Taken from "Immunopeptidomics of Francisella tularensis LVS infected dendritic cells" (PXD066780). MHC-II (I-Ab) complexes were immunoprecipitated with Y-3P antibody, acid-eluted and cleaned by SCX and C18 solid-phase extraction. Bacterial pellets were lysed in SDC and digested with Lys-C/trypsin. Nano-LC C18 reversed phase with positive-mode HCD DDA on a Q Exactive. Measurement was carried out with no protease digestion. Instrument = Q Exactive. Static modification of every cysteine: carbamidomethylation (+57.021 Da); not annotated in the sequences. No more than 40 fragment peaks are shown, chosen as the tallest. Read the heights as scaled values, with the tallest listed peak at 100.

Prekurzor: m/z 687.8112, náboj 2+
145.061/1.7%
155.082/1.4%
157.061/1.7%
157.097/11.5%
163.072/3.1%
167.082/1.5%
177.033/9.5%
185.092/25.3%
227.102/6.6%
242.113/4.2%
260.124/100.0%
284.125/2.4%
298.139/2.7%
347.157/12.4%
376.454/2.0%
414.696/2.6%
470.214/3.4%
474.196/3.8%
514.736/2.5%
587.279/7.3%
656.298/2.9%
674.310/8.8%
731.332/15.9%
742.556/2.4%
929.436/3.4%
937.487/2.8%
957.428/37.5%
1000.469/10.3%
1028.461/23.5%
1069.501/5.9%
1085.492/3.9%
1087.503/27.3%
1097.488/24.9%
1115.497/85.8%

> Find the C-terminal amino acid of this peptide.
Glycine, i.e. G.

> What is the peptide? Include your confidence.
* SDRDLSGPEASPSG - 0.99

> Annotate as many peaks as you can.
145.06 y2-H2O, 155.08 internal GP, 157.10 internal SP-CO, 163.07 y2, 167.08 internal SP-H2O, 185.09 internal SP, 227.10 internal PE, 242.11 y3-H2O, 260.12 y3, 284.13 internal GPE, 298.14 internal PEA, 347.16 y4, 414.70 b8++, 470.21 b9-H2O++, 474.20 b4, 514.74 b10++, 587.28 b5, 656.30 b6-H2O, 674.31 b6, 731.33 b7, 929.44 a9, 957.43 b9, 1000.47 a10, 1028.46 b10, 1087.50 a11, 1097.49 b11-H2O, 1115.50 b11

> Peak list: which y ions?
y2, y3 and y4.

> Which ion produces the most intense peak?
m/z 260.124 is assigned as y3, that is, the last 3 residues (PSG), charge 1+.

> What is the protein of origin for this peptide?
Protrudin (Zfyve27, Q3TXX3, Mus musculus), residues 4 to 17.